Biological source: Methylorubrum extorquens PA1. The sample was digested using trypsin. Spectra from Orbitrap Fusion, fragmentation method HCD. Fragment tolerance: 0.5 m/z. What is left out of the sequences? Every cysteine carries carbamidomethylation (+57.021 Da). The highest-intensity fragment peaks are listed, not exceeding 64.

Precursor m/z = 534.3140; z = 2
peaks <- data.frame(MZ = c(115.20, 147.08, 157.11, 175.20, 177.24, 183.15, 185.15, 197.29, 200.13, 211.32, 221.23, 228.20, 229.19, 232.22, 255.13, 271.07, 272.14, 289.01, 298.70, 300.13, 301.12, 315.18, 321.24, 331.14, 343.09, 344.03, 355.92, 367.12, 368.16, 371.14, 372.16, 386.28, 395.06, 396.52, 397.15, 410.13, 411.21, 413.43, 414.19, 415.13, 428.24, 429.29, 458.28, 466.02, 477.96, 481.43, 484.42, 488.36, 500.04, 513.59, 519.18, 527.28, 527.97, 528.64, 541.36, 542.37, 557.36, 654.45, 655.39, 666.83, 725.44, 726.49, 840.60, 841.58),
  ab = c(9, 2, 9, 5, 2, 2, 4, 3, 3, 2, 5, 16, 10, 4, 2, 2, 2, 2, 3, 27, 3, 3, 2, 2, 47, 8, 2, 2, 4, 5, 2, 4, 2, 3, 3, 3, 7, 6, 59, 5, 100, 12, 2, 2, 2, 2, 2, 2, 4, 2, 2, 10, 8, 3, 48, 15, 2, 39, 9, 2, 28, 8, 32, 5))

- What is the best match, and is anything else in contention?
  {"[Carbamyl]-AIDALIPVGR": "fairly high, 90%"}

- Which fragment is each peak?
  y4+ 428.24
b4+ 414.19
y5+ 541.36
b3+ 343.09
y6+ 654.45
y8+ 840.60
y7+ 725.44
b2+ 228.20
y5+ isotope 542.37
y4+ isotope 429.29
b5+ 527.28
y1-H2O+ 157.11
y6+ isotope 655.39
b1+ 115.20
y7+ isotope 726.49
y4-NH3+ 411.21
y1+ 175.20
b4+ isotope 415.13
y8+ isotope 841.58
y2+ 232.22
a4+ 386.28
a3+ 315.18
a2+ 200.13

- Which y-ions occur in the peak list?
  y1, y2, y4, y5, y6, y7 and y8.

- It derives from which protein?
  ATP synthase subunit alpha (atpA, A9W2R3), residues 152 to 161.

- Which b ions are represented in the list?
  b1, b2, b3, b4 and b5.

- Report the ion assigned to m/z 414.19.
  The signal at m/z 414.19 corresponds to b4+, namely the first 4 residues (AIDA), charge 1+.